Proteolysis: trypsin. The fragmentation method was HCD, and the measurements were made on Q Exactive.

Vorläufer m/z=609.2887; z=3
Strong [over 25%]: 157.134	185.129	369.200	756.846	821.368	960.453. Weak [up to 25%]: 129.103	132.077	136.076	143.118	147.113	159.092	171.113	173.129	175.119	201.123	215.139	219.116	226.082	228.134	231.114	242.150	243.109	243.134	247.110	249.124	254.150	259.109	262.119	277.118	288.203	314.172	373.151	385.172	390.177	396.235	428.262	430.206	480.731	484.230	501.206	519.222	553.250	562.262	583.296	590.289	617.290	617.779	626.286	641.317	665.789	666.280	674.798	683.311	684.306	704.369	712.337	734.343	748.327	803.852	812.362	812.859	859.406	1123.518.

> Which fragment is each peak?
175.119 y1 +R, 369.200 y2 +H[Carbamidomethyl], 484.230 y3 +D, 583.296 y4 +V, 712.337 y5 +E, 859.406 y6 +F, 430.206 y6++, 960.453 y7 +T, 480.731 y7++, 1123.518 y8 +Y, 562.262 y8++, 626.286 y9++ +Q, 683.311 y10++ +N, 756.846 y11++ +F, 821.368 y12++ +E, 185.129 b2 +AL, 314.172 b3 +E, 617.290 y9-H2O++, 617.779 y9-NH3++, 674.798 y10-NH3++, 748.327 y11-NH3++, 812.362 y12-H2O++, 812.859 y12-NH3++, 157.134 a2, 215.139 internal LE-CO, 231.114 internal TF-H2O, 243.109 internal NQ, 243.134 internal LE, 249.124 internal TF, 259.109 internal EF-H2O, 262.119 internal FN, 277.118 internal EF, 390.177 internal FNQ, 519.222 internal EFNQ, 136.076 Imm-Y

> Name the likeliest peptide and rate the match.
ALEFNQYTFEVDH[Carbamidomethyl]R, 0.90

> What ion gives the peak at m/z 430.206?
m/z 430.206 is labelled y6++, which refers to the last 6 residues (FEVDHR), charge 2+.

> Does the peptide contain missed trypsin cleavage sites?
None.

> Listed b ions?
b2 and b3.